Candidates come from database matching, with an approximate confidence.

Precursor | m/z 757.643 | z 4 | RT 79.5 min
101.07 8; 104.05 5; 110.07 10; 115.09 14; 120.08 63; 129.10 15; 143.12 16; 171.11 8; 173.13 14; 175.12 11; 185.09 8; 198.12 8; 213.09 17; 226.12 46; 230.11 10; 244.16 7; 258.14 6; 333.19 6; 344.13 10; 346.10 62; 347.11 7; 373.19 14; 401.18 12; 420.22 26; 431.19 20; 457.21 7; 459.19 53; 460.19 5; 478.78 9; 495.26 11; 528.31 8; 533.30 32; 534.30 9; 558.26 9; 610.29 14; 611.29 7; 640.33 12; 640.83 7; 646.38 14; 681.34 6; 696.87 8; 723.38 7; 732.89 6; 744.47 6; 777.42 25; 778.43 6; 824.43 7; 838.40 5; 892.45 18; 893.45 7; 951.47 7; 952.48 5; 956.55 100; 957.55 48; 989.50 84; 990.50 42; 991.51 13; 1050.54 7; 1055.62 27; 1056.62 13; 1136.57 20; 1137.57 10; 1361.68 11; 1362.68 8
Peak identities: 175.12 (y1); 333.19 (y3); 420.22 (y4); 533.30 (y5); 646.38 (y6); 777.42 (y7); 892.45 (y8); 989.50 (y9); 495.26 (y9++); 1136.57 (y10); 1361.68 (y12); 681.34 (y12++); 457.21 (b5); 951.47 (b9); 1050.54 (b10); 640.33 (b12++); 696.87 (b13++); 732.89 (b14++); 824.43 (b16-H2O++); 104.05 (Imm-M); 110.07 (Imm-H); 120.08 (Imm-F); 534.30 (y5 isotope); 778.43 (y7 isotope); 893.45 (y8 isotope); 952.48 (b9 isotope); 990.50 (y9 isotope); 1137.57 (y10 isotope); 1362.68 (y12 isotope)
Likeliest peptide: GTLKGHNGWVTQIATTPQFPDMILSASR via the M+1 peak - 0.90
Mods: none; Chemical formula: C134H212N38O40S; Monoisotopic mass: 3025.5444 Da; Order not fixed by the main ion series: G1-G5, H6-W9, T11-Q12, P17-Q18, A26-S27

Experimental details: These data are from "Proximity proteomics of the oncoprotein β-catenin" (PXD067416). This sample is of Homo sapiens origin. Conditions of this sample: strain: HEK293T; material: cells, streptavidin pull-down of biotinylated proteins; treatment: biotin; dose: 500 µM biotin; time: 0.5 h biotin labelling; medium: DMEM with 10% fetal bovine serum. The protease used was trypsin. Fragment spectra were generated by HCD and measured on LTQ Orbitrap Velos. Low-resolution MS/MS; allow 0.5 m/z on fragment masses.